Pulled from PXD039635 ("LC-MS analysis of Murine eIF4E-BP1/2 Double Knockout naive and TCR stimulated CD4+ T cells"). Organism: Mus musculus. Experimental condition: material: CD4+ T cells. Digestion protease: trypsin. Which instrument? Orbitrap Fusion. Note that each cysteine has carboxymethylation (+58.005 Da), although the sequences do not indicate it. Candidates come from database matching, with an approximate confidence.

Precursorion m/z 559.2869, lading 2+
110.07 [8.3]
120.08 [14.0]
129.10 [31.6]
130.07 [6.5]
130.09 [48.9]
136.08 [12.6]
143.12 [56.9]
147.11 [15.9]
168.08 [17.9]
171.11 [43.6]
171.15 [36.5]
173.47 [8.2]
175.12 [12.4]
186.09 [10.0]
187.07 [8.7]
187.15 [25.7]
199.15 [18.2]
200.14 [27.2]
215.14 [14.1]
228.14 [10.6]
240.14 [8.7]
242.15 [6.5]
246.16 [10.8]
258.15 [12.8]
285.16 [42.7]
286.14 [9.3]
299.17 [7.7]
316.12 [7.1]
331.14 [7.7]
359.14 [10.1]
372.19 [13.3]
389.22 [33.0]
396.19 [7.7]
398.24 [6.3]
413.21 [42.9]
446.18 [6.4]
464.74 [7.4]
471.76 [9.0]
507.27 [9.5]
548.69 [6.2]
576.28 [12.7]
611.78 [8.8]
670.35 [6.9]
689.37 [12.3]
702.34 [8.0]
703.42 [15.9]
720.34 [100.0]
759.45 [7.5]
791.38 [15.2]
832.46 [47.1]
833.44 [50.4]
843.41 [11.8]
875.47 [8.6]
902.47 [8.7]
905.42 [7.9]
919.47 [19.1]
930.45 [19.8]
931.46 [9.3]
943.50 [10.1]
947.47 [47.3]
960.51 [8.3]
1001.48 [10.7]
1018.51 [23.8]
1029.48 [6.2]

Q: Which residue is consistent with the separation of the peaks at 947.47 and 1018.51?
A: The difference is 71.04, which corresponds to alanine (A), residue mass 71.04.

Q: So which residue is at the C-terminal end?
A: Lysine, K.

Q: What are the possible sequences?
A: VANLCGINQK [near certain, 99%]

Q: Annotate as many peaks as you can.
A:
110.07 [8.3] [n/a]
120.08 [14.0] [n/a]
129.10 [31.6] [y1-H2O]
130.07 [6.5] [n/a]
130.09 [48.9] [y1-NH3]
136.08 [12.6] [n/a]
143.12 [56.9] [a2]
147.11 [15.9] [y1]
168.08 [17.9] [n/a]
171.11 [43.6] [b2]
171.15 [36.5] [n/a]
173.47 [8.2] [n/a]
175.12 [12.4] [n/a]
186.09 [10.0] [int AN]
187.07 [8.7] [n/a]
187.15 [25.7] [n/a]
199.15 [18.2] [n/a]
200.14 [27.2] [int NL-CO]
215.14 [14.1] [n/a]
228.14 [10.6] [int NL]
240.14 [8.7] [n/a]
242.15 [6.5] [n/a]
246.16 [10.8] [n/a]
258.15 [12.8] [y2-NH3]
285.16 [42.7] [b3]
286.14 [9.3] [n/a]
299.17 [7.7] [int ANL]
316.12 [7.1] [n/a]
331.14 [7.7] [n/a]
359.14 [10.1] [n/a]
372.19 [13.3] [y3-NH3]
389.22 [33.0] [y3]
396.19 [7.7] [n/a]
398.24 [6.3] [b4]
413.21 [42.9] [n/a]
446.18 [6.4] [int NLCG]
464.74 [7.4] [n/a]
471.76 [9.0] [n/a]
507.27 [9.5] [n/a]
548.69 [6.2] [n/a]
576.28 [12.7] [n/a]
611.78 [8.8] [n/a]
670.35 [6.9] [n/a]
689.37 [12.3] [n/a]
702.34 [8.0] [n/a]
703.42 [15.9] [n/a]
720.34 [100.0] [y6]
759.45 [7.5] [n/a]
791.38 [15.2] [n/a]
832.46 [47.1] [n/a]
833.44 [50.4] [n/a]
843.41 [11.8] [b8]
875.47 [8.6] [n/a]
902.47 [8.7] [n/a]
905.42 [7.9] [n/a]
919.47 [19.1] [n/a]
930.45 [19.8] [y8-NH3]
931.46 [9.3] [n/a]
943.50 [10.1] [n/a]
947.47 [47.3] [y8]
960.51 [8.3] [n/a]
1001.48 [10.7] [y9-NH3]
1018.51 [23.8] [y9]
1029.48 [6.2] [n/a]